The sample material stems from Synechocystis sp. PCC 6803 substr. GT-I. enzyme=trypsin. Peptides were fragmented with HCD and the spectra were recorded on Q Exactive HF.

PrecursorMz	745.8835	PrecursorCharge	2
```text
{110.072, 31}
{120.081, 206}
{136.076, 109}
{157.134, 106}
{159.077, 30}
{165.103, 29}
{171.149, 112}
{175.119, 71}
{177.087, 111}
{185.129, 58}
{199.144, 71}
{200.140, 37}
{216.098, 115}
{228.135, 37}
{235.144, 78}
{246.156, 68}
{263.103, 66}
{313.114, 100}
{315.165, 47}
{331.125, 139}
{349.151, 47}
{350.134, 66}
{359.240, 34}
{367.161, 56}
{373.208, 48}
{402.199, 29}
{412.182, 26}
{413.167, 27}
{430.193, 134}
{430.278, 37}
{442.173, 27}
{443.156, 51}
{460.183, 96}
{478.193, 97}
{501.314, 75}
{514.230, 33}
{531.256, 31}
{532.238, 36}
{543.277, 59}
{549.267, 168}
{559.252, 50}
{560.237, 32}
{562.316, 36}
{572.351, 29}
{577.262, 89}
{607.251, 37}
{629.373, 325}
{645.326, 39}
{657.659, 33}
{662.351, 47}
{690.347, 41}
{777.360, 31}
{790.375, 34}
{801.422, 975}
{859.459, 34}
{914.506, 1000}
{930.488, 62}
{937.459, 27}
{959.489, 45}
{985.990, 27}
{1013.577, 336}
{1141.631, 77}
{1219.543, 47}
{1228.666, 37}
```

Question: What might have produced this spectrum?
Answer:
* FN(+0.98)SQVLGDGAAAIAR, probability 0.98

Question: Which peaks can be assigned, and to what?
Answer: 175.119 = y1 | 246.156 = y2 | 359.240 = y3 | 430.278 = y4 | 501.314 = y5 | 572.351 = y6 | 629.373 = y7 | 801.422 = y9 | 914.506 = y10 | 1013.577 = y11 | 1141.631 = y12 | 1228.666 = y13 | 263.103 = b2 | 350.134 = b3 | 478.193 = b4 | 577.262 = b5 | 690.347 = b6 | 562.316 = y12-H2O²⁺ | 460.183 = b4-H2O | 559.252 = b5-H2O | 560.237 = b5-NH3 | 549.267 = a5 | 662.351 = a6 | 157.134 = internal AI-CO | 185.129 = internal AI | 200.140 = internal QV-CO | 216.098 = internal SQ | 228.135 = internal QV | 313.114 = internal N(+0.98)SQ-H2O | 315.165 = internal SQV | 331.125 = internal N(+0.98)SQ | 430.193 = internal N(+0.98)SQV | 120.081 = imm(F)

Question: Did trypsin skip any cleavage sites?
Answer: No site was missed.

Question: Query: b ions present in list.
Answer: b2, b3, b4, b5 and b6.

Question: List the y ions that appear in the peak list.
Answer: y1, y2, y3, y4, y5, y6, y7, y9, y10, y11, y12 and y13.

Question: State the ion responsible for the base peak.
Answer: m/z 914.506 is assigned as y10, that is, the last 10 residues (LGDGAAAIAR), charge 1+.